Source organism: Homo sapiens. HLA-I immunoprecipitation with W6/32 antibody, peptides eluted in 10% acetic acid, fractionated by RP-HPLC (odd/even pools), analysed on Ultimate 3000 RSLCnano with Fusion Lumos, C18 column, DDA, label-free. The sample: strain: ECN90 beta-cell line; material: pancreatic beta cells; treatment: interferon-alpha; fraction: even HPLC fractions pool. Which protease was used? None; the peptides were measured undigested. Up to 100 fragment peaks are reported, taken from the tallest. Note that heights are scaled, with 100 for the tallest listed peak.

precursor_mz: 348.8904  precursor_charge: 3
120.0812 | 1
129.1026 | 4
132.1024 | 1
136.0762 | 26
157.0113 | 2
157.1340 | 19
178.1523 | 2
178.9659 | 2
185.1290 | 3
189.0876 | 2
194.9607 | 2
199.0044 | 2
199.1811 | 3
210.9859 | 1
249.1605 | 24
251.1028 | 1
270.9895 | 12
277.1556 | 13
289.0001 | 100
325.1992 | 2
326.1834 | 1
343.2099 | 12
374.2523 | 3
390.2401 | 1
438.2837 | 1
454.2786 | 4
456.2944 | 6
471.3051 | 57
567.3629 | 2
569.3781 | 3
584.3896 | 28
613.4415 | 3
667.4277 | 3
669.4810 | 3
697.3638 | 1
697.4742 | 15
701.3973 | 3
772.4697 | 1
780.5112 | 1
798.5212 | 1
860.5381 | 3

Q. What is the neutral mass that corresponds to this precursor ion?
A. Take the m/z, subtract 1.00728, multiply what remains by 3, and you get 1043.649 Da.

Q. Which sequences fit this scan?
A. ALYLLPARK
Certainty: 0.99
Other candidates: nothing close

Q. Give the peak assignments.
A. 471.3051 is y4, 584.3896 is y5, 136.0762 is Y immonium, 249.1605 is internal-LY-CO, 157.1340 is a2, 697.4742 is y6, 277.1556 is internal-LY, 454.2786 is y4-NH3, 129.1026 is y1-H2O, 185.1290 is b2, 374.2523 is y3, 860.5381 is y7, 325.1992 is internal-PAR, 567.3629 is y5-NH3, 390.2401 is internal-LYL, 438.2837 is internal-LPAR

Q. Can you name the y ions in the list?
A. y3, y4, y5, y6 and y7.